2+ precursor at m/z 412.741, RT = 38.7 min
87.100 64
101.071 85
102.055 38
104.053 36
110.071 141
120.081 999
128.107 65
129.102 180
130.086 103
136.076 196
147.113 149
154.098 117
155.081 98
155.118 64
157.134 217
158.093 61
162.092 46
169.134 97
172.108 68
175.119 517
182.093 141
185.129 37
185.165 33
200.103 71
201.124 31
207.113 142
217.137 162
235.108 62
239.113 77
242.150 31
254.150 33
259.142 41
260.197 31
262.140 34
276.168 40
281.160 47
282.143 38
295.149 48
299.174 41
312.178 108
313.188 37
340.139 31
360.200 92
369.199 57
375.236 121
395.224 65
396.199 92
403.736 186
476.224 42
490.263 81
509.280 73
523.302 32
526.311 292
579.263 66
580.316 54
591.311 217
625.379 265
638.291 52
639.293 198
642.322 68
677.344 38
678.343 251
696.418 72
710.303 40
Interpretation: QAVLTHR (confidence 98%)
Mods: none
Molecular formula: C35H61N13O10
Monoisotopic mass: 823.4664 Da
Intensity explained: 33%
Order not shown by the fragments: L4-T5
Assigned peaks:
- a1, 101.071
- immonium H, 110.071
- y1-NH3, 158.093
- a2, 172.108
- y1, 175.119
- b2-H2O, 182.093
- b2, 200.103
- b3-H2O, 281.160
- b3-NH3, 282.143
- y2-NH3, 295.149
- b3, 299.174
- y2, 312.178
- y3-NH3, 396.199
- precursor-H2O++, 403.736
- y4-NH3, 509.280
- y4, 526.311
- y5, 625.379
- y6, 696.418

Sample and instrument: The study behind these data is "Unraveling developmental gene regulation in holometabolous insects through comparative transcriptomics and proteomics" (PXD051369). Organism of origin: Bombyx mori. Sample details: material: whole animal; time: egg, freshly laid (white); stage: egg. Digest: trypsin. Run on Orbitrap Exploris 480, fragmented with HCD.